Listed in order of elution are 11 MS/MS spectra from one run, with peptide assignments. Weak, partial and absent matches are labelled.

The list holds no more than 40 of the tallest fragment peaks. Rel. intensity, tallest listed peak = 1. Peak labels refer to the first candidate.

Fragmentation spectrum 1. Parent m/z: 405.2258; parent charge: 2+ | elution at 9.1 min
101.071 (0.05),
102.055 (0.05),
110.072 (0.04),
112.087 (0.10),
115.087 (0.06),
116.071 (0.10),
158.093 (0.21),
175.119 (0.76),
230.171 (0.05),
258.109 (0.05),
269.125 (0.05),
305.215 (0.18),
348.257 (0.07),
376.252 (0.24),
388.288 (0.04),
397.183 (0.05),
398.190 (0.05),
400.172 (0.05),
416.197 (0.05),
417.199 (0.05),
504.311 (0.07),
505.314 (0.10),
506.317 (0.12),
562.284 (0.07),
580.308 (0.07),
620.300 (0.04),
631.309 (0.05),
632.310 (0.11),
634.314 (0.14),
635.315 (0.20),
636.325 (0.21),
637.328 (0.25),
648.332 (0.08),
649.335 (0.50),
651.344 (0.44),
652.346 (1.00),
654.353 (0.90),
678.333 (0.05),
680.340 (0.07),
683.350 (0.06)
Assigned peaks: none made
ID: none found

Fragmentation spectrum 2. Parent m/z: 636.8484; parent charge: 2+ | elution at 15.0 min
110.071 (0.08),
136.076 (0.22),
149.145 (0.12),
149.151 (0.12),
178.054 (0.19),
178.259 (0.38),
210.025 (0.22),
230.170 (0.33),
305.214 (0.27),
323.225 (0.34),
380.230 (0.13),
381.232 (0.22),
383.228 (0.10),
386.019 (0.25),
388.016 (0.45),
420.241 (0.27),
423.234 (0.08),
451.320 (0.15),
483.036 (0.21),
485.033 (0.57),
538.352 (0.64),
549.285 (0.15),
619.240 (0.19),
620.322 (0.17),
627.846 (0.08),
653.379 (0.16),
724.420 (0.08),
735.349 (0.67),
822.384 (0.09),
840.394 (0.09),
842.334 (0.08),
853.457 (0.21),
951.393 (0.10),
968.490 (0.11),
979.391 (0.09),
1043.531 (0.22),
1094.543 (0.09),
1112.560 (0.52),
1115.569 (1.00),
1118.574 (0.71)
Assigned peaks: none made
ID: no confident match

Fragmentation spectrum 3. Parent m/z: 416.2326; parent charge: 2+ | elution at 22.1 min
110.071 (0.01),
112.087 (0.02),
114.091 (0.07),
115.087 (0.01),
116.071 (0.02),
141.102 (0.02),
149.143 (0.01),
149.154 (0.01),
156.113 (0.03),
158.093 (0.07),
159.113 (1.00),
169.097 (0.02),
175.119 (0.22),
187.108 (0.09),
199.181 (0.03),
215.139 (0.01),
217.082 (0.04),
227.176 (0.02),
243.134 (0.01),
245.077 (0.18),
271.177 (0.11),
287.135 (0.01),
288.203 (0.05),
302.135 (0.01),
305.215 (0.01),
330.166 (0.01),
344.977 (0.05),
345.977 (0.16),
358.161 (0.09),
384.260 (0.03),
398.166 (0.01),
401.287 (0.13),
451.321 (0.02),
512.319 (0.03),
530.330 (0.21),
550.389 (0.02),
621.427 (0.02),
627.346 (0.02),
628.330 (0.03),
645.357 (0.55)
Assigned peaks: 112.087 is R-17 immonium | 158.093 is y1-17 | 175.119 is y1 | 217.082 is a2 | 245.077 is b2 | 271.177 is y2-17 | 288.203 is y2 | 302.135 is int. DSV | 384.260 is y3-17 | 401.287 is y3
ID: (+42.01)-SDSVILR [0.60]

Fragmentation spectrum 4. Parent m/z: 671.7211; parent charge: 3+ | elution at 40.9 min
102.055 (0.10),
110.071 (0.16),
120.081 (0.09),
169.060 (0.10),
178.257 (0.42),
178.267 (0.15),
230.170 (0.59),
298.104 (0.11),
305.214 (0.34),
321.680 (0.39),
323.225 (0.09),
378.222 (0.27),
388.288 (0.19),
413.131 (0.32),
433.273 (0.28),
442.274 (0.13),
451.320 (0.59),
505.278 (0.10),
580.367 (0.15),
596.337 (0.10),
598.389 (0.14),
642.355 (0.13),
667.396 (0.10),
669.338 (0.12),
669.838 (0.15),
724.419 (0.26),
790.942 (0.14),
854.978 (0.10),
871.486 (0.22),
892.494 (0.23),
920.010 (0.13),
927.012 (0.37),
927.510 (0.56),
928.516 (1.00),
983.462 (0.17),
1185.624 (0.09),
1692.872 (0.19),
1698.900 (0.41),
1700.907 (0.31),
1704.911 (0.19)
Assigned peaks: 102.055 is E immonium | 120.081 is F immonium | 305.214 is tag ion | 433.273 is b1 | 451.320 is y1 | 580.367 is y4^2 | 596.337 is b2 | 598.389 is y2 | 790.942 is y7^2 | 983.462 is b5
ID: (+304.21)-QYEEEK(+304.21)FK(+304.21) [0.95]
Molecular formula: C74[13C]21H148N14[15N]6O26; Calculated mass: 2012.1400 Da

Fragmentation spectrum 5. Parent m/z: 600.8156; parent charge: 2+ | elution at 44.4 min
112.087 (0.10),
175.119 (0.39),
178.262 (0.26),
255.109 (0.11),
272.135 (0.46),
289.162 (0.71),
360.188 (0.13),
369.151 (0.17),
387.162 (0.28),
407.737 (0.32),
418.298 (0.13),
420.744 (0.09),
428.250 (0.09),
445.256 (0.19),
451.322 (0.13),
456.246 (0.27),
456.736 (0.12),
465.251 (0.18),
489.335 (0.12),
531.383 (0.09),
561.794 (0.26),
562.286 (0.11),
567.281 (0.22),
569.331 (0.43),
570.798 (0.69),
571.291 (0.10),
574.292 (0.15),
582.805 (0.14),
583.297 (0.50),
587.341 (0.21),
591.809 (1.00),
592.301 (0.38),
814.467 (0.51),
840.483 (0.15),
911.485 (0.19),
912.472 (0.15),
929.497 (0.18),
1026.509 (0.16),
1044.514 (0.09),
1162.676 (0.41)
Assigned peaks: none made
ID: no peptide assigned

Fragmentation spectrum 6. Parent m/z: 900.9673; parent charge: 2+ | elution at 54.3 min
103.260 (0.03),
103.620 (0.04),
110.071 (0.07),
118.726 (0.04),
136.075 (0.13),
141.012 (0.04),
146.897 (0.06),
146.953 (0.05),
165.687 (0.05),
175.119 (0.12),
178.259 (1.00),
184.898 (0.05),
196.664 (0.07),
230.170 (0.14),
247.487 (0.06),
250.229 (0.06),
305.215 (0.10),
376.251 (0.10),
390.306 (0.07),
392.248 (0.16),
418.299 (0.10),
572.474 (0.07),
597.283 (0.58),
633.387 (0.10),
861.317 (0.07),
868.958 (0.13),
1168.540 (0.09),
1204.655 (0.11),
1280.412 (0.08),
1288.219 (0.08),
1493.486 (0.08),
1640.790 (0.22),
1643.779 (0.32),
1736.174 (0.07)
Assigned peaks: 136.075 is Y immonium | 175.119 is y1 | 305.215 is tag ion | 392.248 is b1 | 597.283 is y4 | 633.387 is b3 | 1168.540 is y9 | 1204.655 is b8
ID: (+304.21)-SLQQQLSDVC(+57.02)YR [0.60]

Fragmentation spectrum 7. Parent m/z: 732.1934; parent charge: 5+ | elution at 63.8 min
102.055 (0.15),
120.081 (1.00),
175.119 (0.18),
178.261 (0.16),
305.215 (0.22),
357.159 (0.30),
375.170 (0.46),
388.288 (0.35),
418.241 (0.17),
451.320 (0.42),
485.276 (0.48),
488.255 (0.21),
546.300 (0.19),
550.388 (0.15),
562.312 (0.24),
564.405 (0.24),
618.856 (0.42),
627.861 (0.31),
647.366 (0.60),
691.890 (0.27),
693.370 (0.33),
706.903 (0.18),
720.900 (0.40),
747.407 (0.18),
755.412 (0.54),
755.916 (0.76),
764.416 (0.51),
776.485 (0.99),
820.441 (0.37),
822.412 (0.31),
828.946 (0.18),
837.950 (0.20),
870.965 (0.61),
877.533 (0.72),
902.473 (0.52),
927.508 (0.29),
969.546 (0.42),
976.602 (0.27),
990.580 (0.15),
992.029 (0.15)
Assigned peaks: none made
ID: unassigned

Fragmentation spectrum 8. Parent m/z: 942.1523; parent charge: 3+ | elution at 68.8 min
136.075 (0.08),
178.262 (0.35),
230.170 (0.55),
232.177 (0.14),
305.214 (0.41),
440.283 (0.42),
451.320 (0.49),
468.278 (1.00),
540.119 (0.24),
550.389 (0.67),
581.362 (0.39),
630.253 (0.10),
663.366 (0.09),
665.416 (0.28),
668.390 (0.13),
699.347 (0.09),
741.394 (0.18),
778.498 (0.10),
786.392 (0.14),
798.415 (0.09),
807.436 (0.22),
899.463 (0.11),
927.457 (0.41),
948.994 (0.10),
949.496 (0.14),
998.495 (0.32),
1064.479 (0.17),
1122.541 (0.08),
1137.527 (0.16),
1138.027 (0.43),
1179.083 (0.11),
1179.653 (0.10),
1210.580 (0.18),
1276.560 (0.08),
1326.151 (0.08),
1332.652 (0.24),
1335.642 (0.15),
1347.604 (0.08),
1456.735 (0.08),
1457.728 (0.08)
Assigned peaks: none made
ID: no confident match
Seems to contain ions of: (+304.21)-YIC(+57.02)GEAPDYDRSQWLDVK(+304.21), 3+, precursor 941.82. Ions: 451.320 is y1 | 550.389 is y2 | 581.362 is b2 | 665.416 is y3 | 741.394 is b3 | 778.498 is y4 | 798.415 is b4 | 927.457 is b5 | 998.495 is b6 | 1210.580 is b8

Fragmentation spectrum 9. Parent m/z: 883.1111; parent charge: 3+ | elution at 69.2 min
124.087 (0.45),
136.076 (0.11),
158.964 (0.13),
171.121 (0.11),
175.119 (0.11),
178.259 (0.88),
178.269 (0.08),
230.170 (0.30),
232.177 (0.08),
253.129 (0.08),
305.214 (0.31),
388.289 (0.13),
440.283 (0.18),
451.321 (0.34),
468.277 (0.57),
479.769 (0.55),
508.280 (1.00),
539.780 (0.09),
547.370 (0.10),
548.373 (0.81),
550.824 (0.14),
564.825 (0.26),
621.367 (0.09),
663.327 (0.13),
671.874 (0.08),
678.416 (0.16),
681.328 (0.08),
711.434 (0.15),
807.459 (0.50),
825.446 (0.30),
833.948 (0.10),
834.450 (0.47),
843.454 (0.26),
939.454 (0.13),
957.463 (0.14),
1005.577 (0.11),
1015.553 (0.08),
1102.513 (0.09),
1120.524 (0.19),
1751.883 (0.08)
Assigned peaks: none made
ID: not identified

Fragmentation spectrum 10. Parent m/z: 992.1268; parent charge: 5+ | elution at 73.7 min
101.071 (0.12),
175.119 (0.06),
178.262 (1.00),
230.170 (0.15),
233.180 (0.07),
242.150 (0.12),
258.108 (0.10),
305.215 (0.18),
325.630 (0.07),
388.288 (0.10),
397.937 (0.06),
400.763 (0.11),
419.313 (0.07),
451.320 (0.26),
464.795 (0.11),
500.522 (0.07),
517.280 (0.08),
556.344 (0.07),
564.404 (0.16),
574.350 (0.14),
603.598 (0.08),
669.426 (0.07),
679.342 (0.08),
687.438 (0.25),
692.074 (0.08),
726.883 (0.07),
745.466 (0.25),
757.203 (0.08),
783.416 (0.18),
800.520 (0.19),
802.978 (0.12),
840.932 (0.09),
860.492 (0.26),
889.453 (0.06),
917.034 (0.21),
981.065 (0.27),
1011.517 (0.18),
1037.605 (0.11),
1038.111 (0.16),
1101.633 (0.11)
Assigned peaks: none made
ID: no reliable match

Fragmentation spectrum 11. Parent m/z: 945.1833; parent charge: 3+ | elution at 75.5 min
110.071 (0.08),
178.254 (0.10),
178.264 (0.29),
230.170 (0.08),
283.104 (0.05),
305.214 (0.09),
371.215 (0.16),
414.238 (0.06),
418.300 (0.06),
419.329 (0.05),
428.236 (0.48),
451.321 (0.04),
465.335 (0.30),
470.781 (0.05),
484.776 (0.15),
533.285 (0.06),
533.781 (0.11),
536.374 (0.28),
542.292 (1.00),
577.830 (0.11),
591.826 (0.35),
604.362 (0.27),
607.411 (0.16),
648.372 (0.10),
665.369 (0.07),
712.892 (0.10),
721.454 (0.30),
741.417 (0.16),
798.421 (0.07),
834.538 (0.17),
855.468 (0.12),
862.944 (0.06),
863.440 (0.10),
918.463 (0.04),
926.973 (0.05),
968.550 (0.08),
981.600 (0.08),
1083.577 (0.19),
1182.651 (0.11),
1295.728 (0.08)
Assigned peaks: none made
ID: no confident match

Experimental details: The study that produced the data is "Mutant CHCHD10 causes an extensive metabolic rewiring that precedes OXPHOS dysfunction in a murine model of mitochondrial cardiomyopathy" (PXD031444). The sample was taken from Mus musculus. Protease for the digest: trypsin. The instrument in this experiment was Orbitrap Fusion Lumos; ions were fragmented by HCD.